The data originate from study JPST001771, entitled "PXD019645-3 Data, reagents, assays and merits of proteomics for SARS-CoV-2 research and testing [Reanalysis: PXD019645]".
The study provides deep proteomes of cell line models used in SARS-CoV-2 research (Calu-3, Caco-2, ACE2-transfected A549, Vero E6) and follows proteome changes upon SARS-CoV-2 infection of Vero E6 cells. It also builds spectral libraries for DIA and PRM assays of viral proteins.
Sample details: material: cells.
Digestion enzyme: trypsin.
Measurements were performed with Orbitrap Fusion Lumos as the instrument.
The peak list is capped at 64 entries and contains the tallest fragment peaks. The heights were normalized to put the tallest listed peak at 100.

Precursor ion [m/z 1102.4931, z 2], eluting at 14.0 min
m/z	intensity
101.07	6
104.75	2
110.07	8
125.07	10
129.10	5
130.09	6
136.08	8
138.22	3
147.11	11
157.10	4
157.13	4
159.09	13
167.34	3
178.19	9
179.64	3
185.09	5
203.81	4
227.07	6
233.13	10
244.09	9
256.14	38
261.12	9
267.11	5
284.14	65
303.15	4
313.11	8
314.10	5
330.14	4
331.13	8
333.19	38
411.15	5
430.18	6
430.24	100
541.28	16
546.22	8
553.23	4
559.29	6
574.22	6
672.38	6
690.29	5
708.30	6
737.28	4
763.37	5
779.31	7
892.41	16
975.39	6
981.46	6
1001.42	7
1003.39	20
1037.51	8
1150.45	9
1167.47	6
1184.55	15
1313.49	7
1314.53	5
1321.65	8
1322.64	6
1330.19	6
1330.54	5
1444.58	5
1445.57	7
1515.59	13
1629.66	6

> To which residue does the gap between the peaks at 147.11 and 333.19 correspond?
Here the gap is 186.08, a match for tryptophan (W) with its residue mass of 186.08.

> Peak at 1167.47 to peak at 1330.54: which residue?
The distance between the peaks is 163.07, which fits the residue mass of tyrosine (Y), 163.06.

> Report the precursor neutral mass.
2202.972 Da. Working: subtract the proton mass 1.00728 from the m/z, then multiply by 2.

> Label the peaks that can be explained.
147.11 y1 +K
333.19 y2 +W
430.24 y3 +P
559.29 y4 +E
672.38 y5 +L
1037.51 y8 +YMA
1321.65 y10 +HF
244.09 b2 +QD
331.13 b3 +S
1167.47 b9
1330.54 b10 +Y
129.10 y1-H2O
130.09 y1-NH3
541.28 y4-H2O
227.07 b2-NH3
313.11 b3-H2O
314.10 b3-NH3
411.15 b4-NH3
574.22 b5-NH3
737.28 b6-NH3
1003.39 b8-NH3
1150.45 b9-NH3
1515.59 b12-NH3
101.07 a1
157.10 int SP-CO
185.09 int SP
233.13 int PY-CO
256.14 int PW-CO
261.12 int PY
267.11 int EH
284.14 int PW
553.23 int PYYE
690.29 int PYYEH
110.07 imm. H
136.08 imm. Y
159.09 imm. W

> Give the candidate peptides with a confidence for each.
QDSPYYEHFYMALEPWK
Probability correct: 0.99

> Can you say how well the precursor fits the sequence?
-0.2 ppm, based on a calculated m/z of 1102.4933.

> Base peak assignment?
m/z 430.24 = y3; the last 3 residues (PWK), charge 1+.